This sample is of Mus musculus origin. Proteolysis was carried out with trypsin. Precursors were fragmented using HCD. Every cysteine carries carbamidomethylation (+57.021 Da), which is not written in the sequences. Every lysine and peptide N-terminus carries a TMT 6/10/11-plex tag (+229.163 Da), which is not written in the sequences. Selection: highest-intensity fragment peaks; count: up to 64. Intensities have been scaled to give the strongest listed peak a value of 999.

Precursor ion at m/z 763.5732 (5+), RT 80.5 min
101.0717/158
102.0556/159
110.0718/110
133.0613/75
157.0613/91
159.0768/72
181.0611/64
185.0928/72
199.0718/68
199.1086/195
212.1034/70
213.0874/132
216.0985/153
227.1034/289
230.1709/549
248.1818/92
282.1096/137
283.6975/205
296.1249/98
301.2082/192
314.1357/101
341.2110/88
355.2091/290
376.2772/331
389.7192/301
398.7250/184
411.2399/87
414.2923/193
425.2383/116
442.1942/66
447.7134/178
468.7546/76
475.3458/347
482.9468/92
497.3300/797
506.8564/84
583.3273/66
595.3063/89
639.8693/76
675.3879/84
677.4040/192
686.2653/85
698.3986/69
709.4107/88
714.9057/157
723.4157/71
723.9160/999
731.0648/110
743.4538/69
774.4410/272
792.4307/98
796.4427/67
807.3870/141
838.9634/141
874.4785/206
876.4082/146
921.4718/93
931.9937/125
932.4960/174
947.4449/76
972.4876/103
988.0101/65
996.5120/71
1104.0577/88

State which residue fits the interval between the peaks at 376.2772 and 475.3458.
Measured gap 99.0686 versus residue mass 99.0684: a match to valine (V).

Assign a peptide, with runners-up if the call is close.
ALT[Phospho]PDSASSGANPESQEDAETPAKEDSDVK [99%]

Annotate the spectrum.
y1 +K (376.28) | y2 +V (475.35) | y4 +SD (677.40) | y5 +D (792.43) | y6 +E (921.47) | y7^2 +K (639.87) | y8^2 +A (675.39) | y9^2 +P (723.92) | y9^3 (482.95) | y10^2 +T (774.44) | y11^2 +E (838.96) | y12^2 +A (874.48) | y12^3 (583.33) | y13^2 +D (931.99) | y14^2 +E (996.51) | y16^2 +SQ (1104.06) | b1 +A (301.21) | b2 +L (414.29) | b3 +T[Phospho] (595.31) | b5 +PD (807.39) | y9-18^2 (714.91) | y14-17^2 (988.01) | b3-98 (497.33) | b5-98 (709.41) | b6-98 (796.44) | b6-18 (876.41) | b7-18 (947.44) | int(SA) (159.08) | int(PD-28) (185.09) | int(TP) (199.11) | int(NP) (212.10) | int(PD) (213.09) | int(SQ) (216.10) | int(PE) (227.10) | int(PES-18) (296.12) | int(PES) (314.14) | int(PESQ) (442.19) | int(PESQED) (686.27) | Imm-Q (101.07) | Imm-E (102.06) | tag ion (230.17) | y13^2 iso1 (932.50)